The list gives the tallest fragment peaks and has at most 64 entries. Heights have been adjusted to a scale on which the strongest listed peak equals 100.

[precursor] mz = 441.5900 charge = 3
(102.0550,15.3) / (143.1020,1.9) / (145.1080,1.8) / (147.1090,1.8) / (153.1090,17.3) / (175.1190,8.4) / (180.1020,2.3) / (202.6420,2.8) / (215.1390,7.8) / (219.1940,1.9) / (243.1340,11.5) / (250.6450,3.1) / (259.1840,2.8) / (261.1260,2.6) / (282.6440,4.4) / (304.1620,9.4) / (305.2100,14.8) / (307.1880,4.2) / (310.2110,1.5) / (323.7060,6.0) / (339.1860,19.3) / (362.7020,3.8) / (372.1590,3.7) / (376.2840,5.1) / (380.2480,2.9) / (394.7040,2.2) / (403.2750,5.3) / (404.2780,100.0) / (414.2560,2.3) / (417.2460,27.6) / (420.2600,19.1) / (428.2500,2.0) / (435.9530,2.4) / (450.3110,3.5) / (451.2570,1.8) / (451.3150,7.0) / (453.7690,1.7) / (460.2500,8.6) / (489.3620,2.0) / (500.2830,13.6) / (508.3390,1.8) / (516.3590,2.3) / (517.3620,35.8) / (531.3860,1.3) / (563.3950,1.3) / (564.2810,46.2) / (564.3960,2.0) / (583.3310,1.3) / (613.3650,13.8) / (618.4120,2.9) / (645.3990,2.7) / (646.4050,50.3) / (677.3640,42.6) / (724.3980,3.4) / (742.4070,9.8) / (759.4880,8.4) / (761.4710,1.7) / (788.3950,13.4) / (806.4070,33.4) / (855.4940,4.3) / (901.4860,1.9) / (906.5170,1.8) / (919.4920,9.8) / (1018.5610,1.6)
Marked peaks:
175.1190 y1
304.1620 y2
417.2460 y3
564.2810 y4
282.6440 y4^2
677.3640 y5
339.1860 y5^2
806.4070 y6
919.4920 y7
460.2500 y7^2
404.2780 b1
517.3620 b2
646.4050 b3
759.4880 b4
500.2830 y4-64
250.6450 y4-64^2
613.3650 y5-64
307.1880 y5-64^2
742.4070 y6-64
788.3950 y6-18
394.7040 y6-18^2
855.4940 y7-64
901.4860 y7-18
428.2500 y7-64^2
376.2840 a1
618.4120 a3
420.2600 precursor-64^3
215.1390 internal-LE-28
243.1340 internal-LE
261.1260 internal-LM[Oxidation]
102.0550 imm E
305.2100 tag ion
Call: [iTRAQ8plex]-VLELM[Oxidation]LER - high
Modifications: an iTRAQ 8-plex tag on the N-terminus and oxidation on M5 | Molecular formula: C51[13C]7H103N14[15N]O17S | Precursor error: -7.6 ppm | Intensity explained: 85% | Bonds covered: 7 of 7 | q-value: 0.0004 | Taxon: Phaeodactylum tricornutum | Neutral mass: 1321.748 Da

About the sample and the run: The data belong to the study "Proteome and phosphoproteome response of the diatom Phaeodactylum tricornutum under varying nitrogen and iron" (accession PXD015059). The sample was prepared from Phaeodactylum tricornutum. The sample: material: cells. Protease for the digest: trypsin. Instrument | LTQ Orbitrap Velos.